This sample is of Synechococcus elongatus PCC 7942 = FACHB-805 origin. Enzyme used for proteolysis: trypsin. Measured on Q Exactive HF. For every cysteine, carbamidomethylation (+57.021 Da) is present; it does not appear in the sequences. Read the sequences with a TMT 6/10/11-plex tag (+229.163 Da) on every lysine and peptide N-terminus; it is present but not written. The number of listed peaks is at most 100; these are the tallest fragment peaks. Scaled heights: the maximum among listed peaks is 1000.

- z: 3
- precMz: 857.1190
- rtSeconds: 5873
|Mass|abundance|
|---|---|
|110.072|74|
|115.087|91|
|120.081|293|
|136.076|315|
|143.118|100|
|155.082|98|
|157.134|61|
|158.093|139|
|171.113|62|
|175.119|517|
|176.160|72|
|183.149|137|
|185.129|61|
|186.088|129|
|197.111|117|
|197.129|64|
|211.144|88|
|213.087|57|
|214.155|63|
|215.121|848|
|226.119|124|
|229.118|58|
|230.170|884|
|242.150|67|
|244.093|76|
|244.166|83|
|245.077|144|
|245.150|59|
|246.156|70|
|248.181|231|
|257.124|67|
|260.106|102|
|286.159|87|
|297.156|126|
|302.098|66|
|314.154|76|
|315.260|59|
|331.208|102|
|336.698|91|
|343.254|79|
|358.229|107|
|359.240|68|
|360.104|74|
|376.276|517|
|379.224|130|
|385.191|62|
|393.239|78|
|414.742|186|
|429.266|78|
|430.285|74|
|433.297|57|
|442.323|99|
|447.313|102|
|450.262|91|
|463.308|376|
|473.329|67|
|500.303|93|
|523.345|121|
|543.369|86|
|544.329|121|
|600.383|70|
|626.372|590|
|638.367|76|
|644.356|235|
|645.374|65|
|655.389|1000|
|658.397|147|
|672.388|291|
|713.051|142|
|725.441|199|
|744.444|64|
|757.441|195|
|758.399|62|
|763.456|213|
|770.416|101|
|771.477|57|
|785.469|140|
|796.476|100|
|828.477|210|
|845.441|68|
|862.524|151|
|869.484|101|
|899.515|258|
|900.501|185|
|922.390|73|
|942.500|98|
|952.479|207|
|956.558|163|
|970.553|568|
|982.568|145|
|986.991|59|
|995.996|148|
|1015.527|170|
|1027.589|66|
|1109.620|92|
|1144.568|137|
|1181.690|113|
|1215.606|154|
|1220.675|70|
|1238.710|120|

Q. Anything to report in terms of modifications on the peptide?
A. No reportable modification.

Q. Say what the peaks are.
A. y1 = 175.119; y2 = 246.156; y3 = 359.240; y6 = 655.389; y7 = 770.416; y8 = 869.484; y9 = 982.568; b2 = 430.285; b3 = 544.329; b4 = 672.388; b5 = 785.469; b6 = 900.501; b7 = 1015.527; b8 = 1144.568; b9 = 1215.606; y1-NH3 = 158.093; y6-NH3 = 638.367; int PQA = 297.156; int DDE = 360.104; whole tag = 230.170

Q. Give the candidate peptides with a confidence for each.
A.
- SLNQLDDEAMQILVDPQAIAR	confident

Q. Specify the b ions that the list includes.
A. b2, b3, b4, b5, b6, b7, b8 and b9.

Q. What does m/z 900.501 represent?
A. Ion: b6. m/z: 900.501. Corresponds to the first 6 residues (SLNQLD), charge 1+.

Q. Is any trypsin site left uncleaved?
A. No missed cleavages.

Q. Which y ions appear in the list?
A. y1, y2, y3, y6, y7, y8 and y9.